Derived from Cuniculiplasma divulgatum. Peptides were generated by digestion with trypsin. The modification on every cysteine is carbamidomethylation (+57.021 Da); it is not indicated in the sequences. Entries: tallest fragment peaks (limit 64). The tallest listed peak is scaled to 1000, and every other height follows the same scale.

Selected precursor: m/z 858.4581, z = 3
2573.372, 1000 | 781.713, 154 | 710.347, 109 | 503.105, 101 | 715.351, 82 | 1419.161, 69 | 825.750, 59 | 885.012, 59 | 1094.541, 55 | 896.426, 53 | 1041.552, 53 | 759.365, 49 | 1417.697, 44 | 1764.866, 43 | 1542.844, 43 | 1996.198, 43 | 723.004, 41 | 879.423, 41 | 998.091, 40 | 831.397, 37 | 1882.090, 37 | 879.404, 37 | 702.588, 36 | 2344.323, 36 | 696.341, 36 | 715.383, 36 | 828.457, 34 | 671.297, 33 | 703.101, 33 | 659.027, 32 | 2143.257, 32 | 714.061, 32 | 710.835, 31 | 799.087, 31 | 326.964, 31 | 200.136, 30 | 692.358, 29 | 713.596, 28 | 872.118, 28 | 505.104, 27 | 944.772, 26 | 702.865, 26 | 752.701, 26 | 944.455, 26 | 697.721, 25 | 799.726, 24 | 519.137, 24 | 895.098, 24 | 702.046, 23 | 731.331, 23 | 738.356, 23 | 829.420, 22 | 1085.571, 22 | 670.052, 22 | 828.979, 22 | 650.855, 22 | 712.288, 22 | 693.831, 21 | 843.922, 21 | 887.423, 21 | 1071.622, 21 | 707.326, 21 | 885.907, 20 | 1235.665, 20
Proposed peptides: {"DNDSFLLLIIEPDKVQDASTVIK": "90%"}
Modified residues: none
Formula: C115H189N27O39
Bonds covered: 9 of 22
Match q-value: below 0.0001
Protein: Glutamyl-tRNA(Gln) amidotransferase subunit E (gatE, A0A1N5WAV5)
Location: 359-381
Fragment annotation:
| m/z | ion |
|---|---|
| 650.855 | y12++ |
| 715.383 | y13++ |
| 828.457 | y15++ |
| 885.012 | y16++ |
| 998.091 | y18++ |
| 1071.622 | y19++ |
| 1542.844 | y14 |
| 1882.090 | y17 |
| 2344.323 | y21 |
| 2573.372 | prec |